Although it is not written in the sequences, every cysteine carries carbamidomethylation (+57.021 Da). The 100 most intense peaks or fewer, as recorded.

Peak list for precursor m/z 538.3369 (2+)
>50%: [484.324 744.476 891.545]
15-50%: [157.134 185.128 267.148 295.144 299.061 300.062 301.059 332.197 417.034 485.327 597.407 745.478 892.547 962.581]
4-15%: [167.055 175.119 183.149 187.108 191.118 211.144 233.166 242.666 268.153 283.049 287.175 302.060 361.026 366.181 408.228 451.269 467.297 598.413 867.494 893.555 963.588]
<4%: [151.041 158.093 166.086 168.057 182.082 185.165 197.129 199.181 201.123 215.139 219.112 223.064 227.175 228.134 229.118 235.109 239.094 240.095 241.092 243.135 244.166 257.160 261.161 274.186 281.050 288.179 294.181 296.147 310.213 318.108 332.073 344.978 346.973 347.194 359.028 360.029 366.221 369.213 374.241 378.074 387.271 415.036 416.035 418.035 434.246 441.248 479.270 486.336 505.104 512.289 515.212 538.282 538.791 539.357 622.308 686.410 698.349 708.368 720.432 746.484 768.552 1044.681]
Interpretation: LAFFIPLVR
Est. probability: 0.99
Formula: C55H86N12O10; Theoretical neutral mass: 1074.6590 Da; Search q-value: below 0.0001; Protein: NADH-quinone oxidoreductase subunit N 2 (nuoN2, O67391); Location: 255-263; Precursor neutral mass: 1074.659 Da
Annotated peaks:
484.324 → y4
891.545 → y7
744.476 → y6
597.407 → y5
185.128 → b2
892.547 → y7 M+1
295.144 → internal FF
157.134 → a2
745.478 → y6 M+1
962.581 → y8
267.148 → internal FF-CO
485.327 → y4 M+1
332.197 → b3
598.413 → y5 M+1
175.119 → y1
963.588 → y8 M+1
183.149 → internal IP-CO
467.297 → y4-NH3
366.181 → internal AFF
451.269 → a4
211.144 → internal IP
408.228 → internal FFI
893.555 → y7 M+2
233.166 → internal FI-CO
268.153 → internal FF-CO M+1
191.118 → internal AF-CO
242.666 → y4²⁺
310.213 → internal PLV
219.112 → internal AF
296.147 → internal FF M+1
479.270 → b4
261.161 → internal FI
158.093 → y1-NH3
257.160 → y2-NH3
746.484 → y6 M+2
387.271 → y3
274.186 → y2

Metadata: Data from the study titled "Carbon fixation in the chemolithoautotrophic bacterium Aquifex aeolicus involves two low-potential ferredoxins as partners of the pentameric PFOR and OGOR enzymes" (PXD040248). Sample origin: Aquifex aeolicus. Protein digestion was performed with trypsin. The instrument was Q Exactive, and the fragmentation method was HCD.